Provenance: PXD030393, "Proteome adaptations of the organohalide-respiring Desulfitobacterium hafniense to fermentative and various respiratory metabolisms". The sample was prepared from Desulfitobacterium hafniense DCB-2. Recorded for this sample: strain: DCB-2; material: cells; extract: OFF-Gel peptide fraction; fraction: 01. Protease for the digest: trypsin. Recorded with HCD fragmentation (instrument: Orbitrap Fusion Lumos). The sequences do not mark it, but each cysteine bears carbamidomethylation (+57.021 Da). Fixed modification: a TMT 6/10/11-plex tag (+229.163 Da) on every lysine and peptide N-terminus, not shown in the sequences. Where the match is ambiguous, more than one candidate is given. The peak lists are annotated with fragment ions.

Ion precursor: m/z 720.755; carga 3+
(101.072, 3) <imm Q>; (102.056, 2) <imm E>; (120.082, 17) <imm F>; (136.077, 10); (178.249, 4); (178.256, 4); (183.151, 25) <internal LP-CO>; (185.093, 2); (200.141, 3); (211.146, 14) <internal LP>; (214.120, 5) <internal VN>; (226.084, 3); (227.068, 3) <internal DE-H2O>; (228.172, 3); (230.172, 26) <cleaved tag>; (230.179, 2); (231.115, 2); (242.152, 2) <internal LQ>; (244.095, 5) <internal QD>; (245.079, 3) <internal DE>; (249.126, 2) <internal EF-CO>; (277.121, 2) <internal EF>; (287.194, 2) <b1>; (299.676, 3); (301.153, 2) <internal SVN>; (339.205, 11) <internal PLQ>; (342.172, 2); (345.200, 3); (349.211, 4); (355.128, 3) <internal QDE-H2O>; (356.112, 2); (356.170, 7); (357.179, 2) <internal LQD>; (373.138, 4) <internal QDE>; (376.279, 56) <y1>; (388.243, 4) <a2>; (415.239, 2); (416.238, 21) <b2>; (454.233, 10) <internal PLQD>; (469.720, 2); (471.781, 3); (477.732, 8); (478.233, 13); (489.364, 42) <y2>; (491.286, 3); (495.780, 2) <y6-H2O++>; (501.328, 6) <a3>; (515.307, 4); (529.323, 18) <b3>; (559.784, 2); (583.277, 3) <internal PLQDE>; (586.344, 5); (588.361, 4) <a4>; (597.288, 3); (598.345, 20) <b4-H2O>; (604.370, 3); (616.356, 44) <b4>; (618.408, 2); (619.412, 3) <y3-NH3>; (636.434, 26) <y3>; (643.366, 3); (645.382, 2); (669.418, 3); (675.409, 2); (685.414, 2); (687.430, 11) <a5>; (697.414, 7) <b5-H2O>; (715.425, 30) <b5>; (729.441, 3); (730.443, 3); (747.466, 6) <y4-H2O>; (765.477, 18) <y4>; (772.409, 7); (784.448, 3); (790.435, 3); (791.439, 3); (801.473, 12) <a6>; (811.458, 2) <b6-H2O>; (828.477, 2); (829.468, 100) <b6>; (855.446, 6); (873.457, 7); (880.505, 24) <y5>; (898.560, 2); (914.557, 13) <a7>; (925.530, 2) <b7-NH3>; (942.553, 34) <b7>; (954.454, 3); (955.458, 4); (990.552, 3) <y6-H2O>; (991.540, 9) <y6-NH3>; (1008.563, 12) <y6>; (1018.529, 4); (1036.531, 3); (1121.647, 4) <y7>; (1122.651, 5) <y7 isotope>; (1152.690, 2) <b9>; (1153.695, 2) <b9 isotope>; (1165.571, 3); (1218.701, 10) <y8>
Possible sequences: {"GEISVNLPLQDEFLK": "almost certain, 99%"}
Matched intensity: 80%; Source protein: Putative zinc-finger domain-containing protein (Dhaf_3163, B8G1D3); Location: 261-275; Species: Desulfitobacterium hafniense; Observed mass: 2159.243 Da